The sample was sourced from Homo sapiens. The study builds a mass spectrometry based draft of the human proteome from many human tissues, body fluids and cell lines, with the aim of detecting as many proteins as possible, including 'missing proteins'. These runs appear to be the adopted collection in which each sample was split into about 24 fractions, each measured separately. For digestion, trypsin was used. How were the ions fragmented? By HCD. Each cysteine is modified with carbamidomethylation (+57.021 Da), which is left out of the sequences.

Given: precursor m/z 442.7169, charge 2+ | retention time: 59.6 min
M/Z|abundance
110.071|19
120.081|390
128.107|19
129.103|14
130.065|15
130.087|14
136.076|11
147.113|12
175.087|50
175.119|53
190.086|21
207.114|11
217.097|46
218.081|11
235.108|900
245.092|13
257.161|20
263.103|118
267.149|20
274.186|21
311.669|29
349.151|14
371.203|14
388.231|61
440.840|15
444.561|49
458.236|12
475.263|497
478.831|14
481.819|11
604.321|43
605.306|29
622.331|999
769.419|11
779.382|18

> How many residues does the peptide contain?
Number of residues: 7.

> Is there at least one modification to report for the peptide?
No modifications to list.

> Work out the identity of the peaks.
120.081 -> F immonium, 175.119 -> y1, 235.108 -> a2, 245.092 -> b2-H2O, 257.161 -> y2-NH3, 263.103 -> b2, 274.186 -> y2, 311.669 -> y5 2+, 349.151 -> int FSN, 371.203 -> y3-NH3, 388.231 -> y3, 458.236 -> y4-NH3, 475.263 -> y4, 604.321 -> y5-H2O, 605.306 -> y5-NH3, 622.331 -> y5

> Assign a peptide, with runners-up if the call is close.
DFFSNVR, probability 0.99

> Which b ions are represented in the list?
b2.

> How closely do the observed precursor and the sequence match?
+0.5 ppm, based on a calculated m/z of 442.7167.

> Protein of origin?
Antiviral innate immune response receptor RIG-I (RIGI, O95786), residues 569 to 575.

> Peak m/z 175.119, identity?
mz=175.119; ion=y1; description=the last residue (R), charge 1+